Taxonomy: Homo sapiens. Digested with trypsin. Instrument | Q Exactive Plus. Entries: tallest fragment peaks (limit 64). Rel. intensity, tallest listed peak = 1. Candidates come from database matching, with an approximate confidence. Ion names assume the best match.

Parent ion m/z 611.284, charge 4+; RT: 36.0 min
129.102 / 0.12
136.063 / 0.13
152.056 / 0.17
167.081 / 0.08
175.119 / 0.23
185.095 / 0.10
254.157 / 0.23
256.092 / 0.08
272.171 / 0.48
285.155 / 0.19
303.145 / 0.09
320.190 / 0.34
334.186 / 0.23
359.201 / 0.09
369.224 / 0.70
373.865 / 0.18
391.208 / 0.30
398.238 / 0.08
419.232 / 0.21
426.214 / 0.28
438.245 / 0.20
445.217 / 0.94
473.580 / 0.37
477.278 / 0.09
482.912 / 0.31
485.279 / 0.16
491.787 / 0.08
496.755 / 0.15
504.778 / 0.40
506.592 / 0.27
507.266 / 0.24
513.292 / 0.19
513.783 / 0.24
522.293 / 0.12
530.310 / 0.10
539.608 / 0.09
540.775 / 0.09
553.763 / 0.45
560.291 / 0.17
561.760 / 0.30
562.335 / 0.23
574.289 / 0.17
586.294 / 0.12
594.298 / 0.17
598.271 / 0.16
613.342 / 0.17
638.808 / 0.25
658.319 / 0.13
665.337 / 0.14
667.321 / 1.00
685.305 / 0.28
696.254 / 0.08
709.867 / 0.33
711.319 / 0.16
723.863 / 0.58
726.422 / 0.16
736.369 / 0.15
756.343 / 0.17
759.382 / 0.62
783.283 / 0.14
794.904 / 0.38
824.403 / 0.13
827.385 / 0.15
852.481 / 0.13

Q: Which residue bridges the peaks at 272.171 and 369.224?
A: The gap equals 97.053 and corresponds to proline (P), which has a residue mass of 97.053.

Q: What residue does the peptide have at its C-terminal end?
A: That is arginine (R).

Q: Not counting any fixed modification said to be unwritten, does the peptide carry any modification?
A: Yes, the peptide bears carbamidomethylation on C18 and phosphorylation on S19.

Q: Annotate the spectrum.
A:
y1 175.119
y2 272.171
y3 369.224
y5 696.254
y6 783.283
b4 530.310
b5^2 334.186
b6^2 391.208
b10^2 574.289
b11^2 638.808
b11^3 426.214
b12^2 667.321
b12^3 445.217
b13^2 723.863
b13^3 482.912
b14^2 759.382
b14^3 506.592
b15^2 794.904
y4-H3PO4 438.245
y5-H3PO4 598.271
y6-H3PO4 685.305
y7-H3PO4 756.343
y8-H3PO4 827.385
b2-NH3 303.145
b9-H2O^2 496.755
b12-H2O^2 658.319

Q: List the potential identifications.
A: YRPLHNAASHEGLAAASC[Carbamidomethyl]S[Phospho]PPR (prob. 99%)

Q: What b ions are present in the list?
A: b4, b5, b6, b10, b11, b12, b13, b14 and b15.

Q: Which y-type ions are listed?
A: y1, y2, y3, y5 and y6.